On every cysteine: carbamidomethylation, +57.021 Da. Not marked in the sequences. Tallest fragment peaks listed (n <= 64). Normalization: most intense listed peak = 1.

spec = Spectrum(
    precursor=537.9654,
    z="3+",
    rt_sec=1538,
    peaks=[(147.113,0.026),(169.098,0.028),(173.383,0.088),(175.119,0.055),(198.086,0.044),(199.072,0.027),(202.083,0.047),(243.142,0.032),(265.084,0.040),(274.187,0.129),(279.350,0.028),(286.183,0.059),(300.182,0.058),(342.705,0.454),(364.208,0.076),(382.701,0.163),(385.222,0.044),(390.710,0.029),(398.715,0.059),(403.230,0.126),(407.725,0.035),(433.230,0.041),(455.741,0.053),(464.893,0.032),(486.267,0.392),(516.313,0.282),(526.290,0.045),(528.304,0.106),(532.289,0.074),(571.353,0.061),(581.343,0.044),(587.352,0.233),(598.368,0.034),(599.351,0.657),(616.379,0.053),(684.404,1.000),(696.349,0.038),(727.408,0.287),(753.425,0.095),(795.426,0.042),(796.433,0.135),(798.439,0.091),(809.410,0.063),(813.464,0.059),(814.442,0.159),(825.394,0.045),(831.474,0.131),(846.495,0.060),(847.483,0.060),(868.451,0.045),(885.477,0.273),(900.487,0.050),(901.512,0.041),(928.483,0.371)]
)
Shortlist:
1. RIDTIQSNPAIEVR: 0.99
Mods: none
Formula: C68H118N22O23
Theoretical neutral mass: 1610.8740 Da
Explained intensity: 78%
Backbone bonds with an ion: 11 of 13
Organism: Ferrimicrobium acidiphilum
Stretches of unproven order: R1-D3
Fragment matches:
  684.404 y6
  599.351 b5
  342.705 y6^2
  486.267 b4
  928.483 b8
  727.408 b6
  516.313 y4
  885.477 y8
  587.352 y5
  814.442 b7
  796.433 b7-18
  274.187 y2
  403.230 y3
  798.439 y7
  364.208 b6^2
  532.289 precursor-17^3
  571.353 a5
  398.715 b7-18^2
  300.182 b5^2
  175.119 y1
  455.741 b8-18^2
  900.487 a8
  202.083 internal SN
  868.451 y8-17
  385.222 b3
  581.343 b5-18
  407.725 b7^2
  169.098 internal PA

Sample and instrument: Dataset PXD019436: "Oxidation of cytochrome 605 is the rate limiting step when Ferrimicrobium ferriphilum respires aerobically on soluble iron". The sample originates from Ferrimicrobium acidiphilum DSM 19497. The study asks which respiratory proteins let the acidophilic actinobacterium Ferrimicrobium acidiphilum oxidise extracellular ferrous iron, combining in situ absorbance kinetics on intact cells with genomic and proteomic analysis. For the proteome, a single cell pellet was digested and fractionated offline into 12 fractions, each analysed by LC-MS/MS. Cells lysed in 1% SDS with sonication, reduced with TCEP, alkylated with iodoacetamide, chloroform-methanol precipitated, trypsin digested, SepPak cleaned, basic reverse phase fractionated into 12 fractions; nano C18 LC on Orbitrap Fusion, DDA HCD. The sample: strain: DSM 19497; material: cells. Digested with trypsin. Acquired on Orbitrap Fusion with HCD.